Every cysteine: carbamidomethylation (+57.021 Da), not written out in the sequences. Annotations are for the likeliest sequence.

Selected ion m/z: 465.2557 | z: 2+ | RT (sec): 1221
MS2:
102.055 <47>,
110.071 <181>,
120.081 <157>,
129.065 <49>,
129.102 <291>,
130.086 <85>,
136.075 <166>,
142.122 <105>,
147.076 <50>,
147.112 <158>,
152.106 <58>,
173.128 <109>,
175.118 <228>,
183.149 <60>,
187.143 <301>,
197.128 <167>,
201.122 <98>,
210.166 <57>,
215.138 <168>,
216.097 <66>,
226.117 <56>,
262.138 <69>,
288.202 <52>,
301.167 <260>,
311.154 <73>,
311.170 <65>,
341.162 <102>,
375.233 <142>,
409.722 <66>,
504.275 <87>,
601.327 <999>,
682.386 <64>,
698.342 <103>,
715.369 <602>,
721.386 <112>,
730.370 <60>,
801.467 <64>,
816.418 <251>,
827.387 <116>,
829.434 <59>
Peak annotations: 175.12 is y1; 288.20 is y2; 375.23 is y3; 504.28 is y4; 601.33 is y5; 301.17 is y5++; 715.37 is y6; 816.42 is y7; 215.14 is b2; 698.34 is y6-NH3; 197.13 is b2-H2O; 311.17 is b3-H2O; 187.14 is a2; 173.13 is int. SI-CO; 201.12 is int. SI; 216.10 is int. TN; 102.06 is imm. E
Candidates:
#1 LTNPESIR (0.99)
Modifications: none
Elemental formula: C39H68N12O14
Calculated monoisotopic mass: 928.4978 Da
Precursor mass error: -1.0 ppm
Explained intensity: 62%
Bond coverage: 7 of 7
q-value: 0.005
Protein: Sorbin and SH3 domain-containing protein 1 homolog isoform X1 (LOC116305057, A0A6P8IXZ5)
Protein positions: 176-183
Observed mass: 928.497 Da
Cleavage: one end was not made by the enzyme
Order taken from the database: none

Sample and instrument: The sample was prepared from Actinia fragacea. Proteins were subjected to digestion with trypsin. For these measurements the instrument was Q Exactive HF and fragmentation was done by HCD.